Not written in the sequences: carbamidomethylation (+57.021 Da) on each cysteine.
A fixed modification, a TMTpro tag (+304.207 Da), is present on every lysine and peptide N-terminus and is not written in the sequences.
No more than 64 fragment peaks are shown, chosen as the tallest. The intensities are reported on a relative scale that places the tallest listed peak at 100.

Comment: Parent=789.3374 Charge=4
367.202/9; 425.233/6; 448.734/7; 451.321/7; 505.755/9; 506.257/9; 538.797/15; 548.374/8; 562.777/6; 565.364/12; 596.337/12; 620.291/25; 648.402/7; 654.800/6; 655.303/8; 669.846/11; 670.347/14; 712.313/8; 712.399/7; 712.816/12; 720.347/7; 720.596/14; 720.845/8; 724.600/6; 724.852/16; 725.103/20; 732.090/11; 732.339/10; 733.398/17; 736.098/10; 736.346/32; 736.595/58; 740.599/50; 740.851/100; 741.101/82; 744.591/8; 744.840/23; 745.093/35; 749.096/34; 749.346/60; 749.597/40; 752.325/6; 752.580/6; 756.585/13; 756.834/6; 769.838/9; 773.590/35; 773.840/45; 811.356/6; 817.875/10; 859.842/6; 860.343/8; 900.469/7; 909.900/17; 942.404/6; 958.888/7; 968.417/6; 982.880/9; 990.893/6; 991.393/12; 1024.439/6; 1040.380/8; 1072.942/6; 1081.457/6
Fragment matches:
- b3²⁺, 367.202
- y4²⁺, 425.233
- b4²⁺, 448.734
- y1, 451.321
- b5²⁺, 505.755
- b5²⁺+i, 506.257
- y6²⁺, 538.797
- b6²⁺, 562.777
- y2, 565.364
- b2, 596.337
- b7²⁺, 620.291
- y3-CH4SO, 648.402
- b8-H3PO4²⁺, 654.800
- b8-H3PO4²⁺+i, 655.303
- y8²⁺, 669.846
- y8²⁺+i, 670.347
- b9-H3PO4²⁺, 712.313
- y3, 712.399
- b9-H3PO4²⁺+i, 712.816
- b3, 733.398
- b11-H3PO4²⁺, 859.842
- b11-H3PO4²⁺+i, 860.343
- b13-H3PO4²⁺, 990.893
- b13-H3PO4²⁺+i, 991.393
Peptide call: YQHYNNDS[+79.9663]DNT[+79.9663]FDLNHM[+15.9949]NK, 0.99
Modified residues: phosphorylation on S8, phosphorylation on T11 and oxidation on M17
Chemical formula: C116[13C]14H192N32[15N]4O49P2S
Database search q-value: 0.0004
Source protein: Uncharacterized protein (PF3D7_1138700, Q8IHX8)
Position in protein: 1196-1214
Species: Plasmodium falciparum

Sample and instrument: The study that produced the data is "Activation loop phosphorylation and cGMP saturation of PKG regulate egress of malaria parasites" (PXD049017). The sample is from Plasmodium falciparum 3D7. Saponin-lysed schizonts, urea extraction, LysC/trypsin digestion, TMTpro 18-plex labelling, SMOAC (TiO2 and Fe-NTA) phosphopeptide enrichment, high-pH reversed-phase fractionation; nanoLC on 50 cm EASY-Spray column, Orbitrap DDA with HCD MS2 and SPS MS3. Sample conditions: strain: 3D7; material: schizonts; treatment: compound 2 for 2 h then washout for 15 min; extract: phosphopeptides (SMOAC TiO2 and Fe-NTA), high pH reversed-phase fraction; tmt mix: PKG-GFP control, pkg T695A and pkg T695E lines (rapamycin treated), 3 biological x 2 technical replicates; fraction: 4. Peptides were produced with trypsin as the protease. Spectra from Orbitrap Eclipse, fragmentation method CID.